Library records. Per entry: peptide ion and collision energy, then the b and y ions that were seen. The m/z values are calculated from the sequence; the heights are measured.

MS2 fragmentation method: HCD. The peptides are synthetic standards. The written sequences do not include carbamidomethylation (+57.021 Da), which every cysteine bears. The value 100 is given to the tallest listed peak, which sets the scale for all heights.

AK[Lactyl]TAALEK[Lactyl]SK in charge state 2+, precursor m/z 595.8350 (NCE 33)
  147.113; 60 [y(1)]
  234.145; 11 [y(2)]
  272.160; 64 [b(2)]
  373.208; 18 [b(3)]
  434.261; 11 [y(3)]
  515.282; 9 [b(5)]
  560.316; 13 [y(9)++]
  563.304; 26 [y(4)]
  676.388; 10 [y(5)]
  747.425; 25 [y(6)]
  757.409; 42 [b(7)]
  818.462; 32 [y(7)]
  919.509; 100 [y(8)]
  957.525; 14 [b(8)]

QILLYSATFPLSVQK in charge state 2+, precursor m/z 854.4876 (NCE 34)
  147.113; 10 [y(1)]
  242.150; 80 [b(2)]
  275.171; 16 [y(2)]
  355.234; 64 [b(3)]
  374.240; 14 [y(3)]
  461.272; 32 [y(4)]
  468.318; 9 [b(4)]
  574.356; 4 [y(5)]
  671.409; 100 [y(6)]
  818.477; 20 [y(7)]
  919.525; 19 [y(8)]
  990.562; 19 [y(9)]
  1077.594; 40 [y(10)]
  1240.657; 31 [y(11)]
  1353.741; 15 [y(12)]
  1466.825; 8 [y(13)]

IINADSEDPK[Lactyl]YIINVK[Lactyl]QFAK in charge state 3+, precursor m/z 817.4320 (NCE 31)
  147.113; 44 [y(1)]
  183.113; 6 [y(3)++]
  218.150; 37 [y(2)]
  227.175; 33 [b(2)]
  247.142; 7 [y(4)++]
  341.218; 43 [b(3)]
  365.218; 20 [y(3)]
  396.734; 2 [y(6)++]
  412.255; 4 [b(4)]
  493.277; 15 [y(4)]
  527.282; 12 [b(5)]
  614.314; 11 [b(6)]
  648.372; 3 [y(10)++]
  693.393; 86 [y(5)]
  743.357; 7 [b(7)]
  792.461; 46 [y(6)]
  796.956; 8 [y(12)++]
  858.384; 37 [b(8)]
  906.504; 100 [y(7)]
  955.437; 7 [b(9)]
  1019.588; 93 [y(8)]
  1112.560; 4 [y(18)++]
  1132.672; 34 [y(9)]
  1155.553; 33 [b(10)]
  1295.736; 38 [y(10)]
  1318.616; 14 [b(11)]
  1592.905; 15 [y(12)]
  1658.827; 1 [b(14)]
  1707.932; 2 [y(13)]
  1924.006; 4 [y(15)]

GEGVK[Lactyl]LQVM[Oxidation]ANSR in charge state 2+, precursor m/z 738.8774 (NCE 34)
  175.119; 62 [y(1)]
  187.071; 17 [b(2)]
  244.093; 41 [b(3)]
  343.161; 16 [b(4)]
  376.194; 15 [y(3)]
  447.231; 13 [y(4)]
  543.277; 17 [b(5)]
  551.284; 13 [b(10)++]
  594.266; 42 [y(5)]
  693.335; 48 [y(6)]
  821.393; 100 [y(7)]
  934.477; 97 [y(8)]
  1134.594; 59 [y(9)]

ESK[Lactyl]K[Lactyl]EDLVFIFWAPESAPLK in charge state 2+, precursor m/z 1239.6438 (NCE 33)
  147.113; 6 [y(1)]
  260.197; 4 [y(2)]
  357.250; 47 [y(3)]
  417.198; 13 [b(3)]
  428.287; 14 [y(4)]
  515.319; 19 [y(5)]
  617.314; 9 [b(4)]
  644.361; 2 [y(6)]
  741.414; 100 [y(7)]
  746.357; 4 [b(5)]
  812.451; 45 [y(8)]
  861.384; 7 [b(6)]
  974.468; 7 [b(7)]
  998.531; 31 [y(9)]
  1073.536; 7 [b(8)]
  1145.599; 49 [y(10)]
  1220.604; 5 [b(9)]
  1258.683; 19 [y(11)]
  1333.689; 1 [b(10)]
  1405.751; 40 [y(12)]
  1504.820; 15 [y(13)]
  1617.904; 5 [y(14)]
  1732.931; 5 [y(15)]
  1861.974; 4 [y(16)]

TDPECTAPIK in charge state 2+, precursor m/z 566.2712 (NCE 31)
  147.113; 47 [y(1)]
  217.082; 25 [b(2)]
  260.197; 3 [y(2)]
  314.135; 3 [b(3)]
  345.186; 1 [y(6)++]
  357.250; 23 [y(3)]
  409.707; 1 [y(7)++]
  428.287; 6 [y(4)]
  458.234; 100 [y(8)++]
  515.747; 3 [y(9)++]
  529.334; 7 [y(5)]
  603.208; 1 [b(5)]
  689.365; 24 [y(6)]
  818.408; 21 [y(7)]
  915.460; 42 [y(8)]
  1030.487; 2 [y(9)]

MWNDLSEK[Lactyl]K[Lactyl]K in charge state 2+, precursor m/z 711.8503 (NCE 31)
  147.113; 95 [y(1)]
  318.127; 75 [b(2)]
  347.229; 58 [y(2)]
  432.170; 3 [b(3)]
  547.197; 12 [b(4)]
  547.345; 20 [y(3)]
  646.330; 7 [y(9)++]
  676.388; 36 [y(4)]
  763.420; 100 [y(5)]
  876.504; 32 [y(6)]
  991.531; 17 [y(7)]
  1105.573; 39 [y(8)]

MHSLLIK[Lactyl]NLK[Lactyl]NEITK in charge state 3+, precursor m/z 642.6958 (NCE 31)
  147.113; 87 [y(1)]
  248.160; 61 [y(2)]
  269.107; 42 [b(2)]
  302.669; 1 [y(5)++]
  356.139; 6 [b(3)]
  361.245; 20 [y(3)]
  402.727; 10 [y(6)++]
  448.257; 15 [b(7)++]
  459.269; 6 [y(7)++]
  469.223; 35 [b(4)]
  490.287; 16 [y(4)]
  505.279; 9 [b(8)++]
  516.290; 5 [y(8)++]
  561.821; 14 [b(9)++]
  582.307; 94 [b(5)]
  604.330; 60 [y(5)]
  616.348; 14 [y(9)++]
  695.391; 100 [b(6)]
  718.900; 1 [b(11)++]
  729.432; 31 [y(11)++]
  783.421; 7 [b(12)++]
  804.446; 86 [y(6)]
  829.490; 3 [y(13)++]
  895.507; 38 [b(7)]
  917.530; 40 [y(7)]
  1009.550; 15 [b(8)]
  1031.573; 52 [y(8)]
  1122.634; 11 [b(9)]
  1231.689; 6 [y(9)]
  1322.750; 7 [b(10)]

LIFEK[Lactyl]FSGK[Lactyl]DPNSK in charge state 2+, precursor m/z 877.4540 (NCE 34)
  147.113; 85 [y(1)]
  227.175; 52 [b(2)]
  234.145; 37 [y(2)]
  348.188; 32 [y(3)]
  445.241; 100 [y(4)]
  560.267; 29 [y(5)]
  904.437; 67 [y(8)]
  1051.505; 70 [y(9)]
  1194.641; 30 [b(9)]
  1251.622; 23 [y(10)]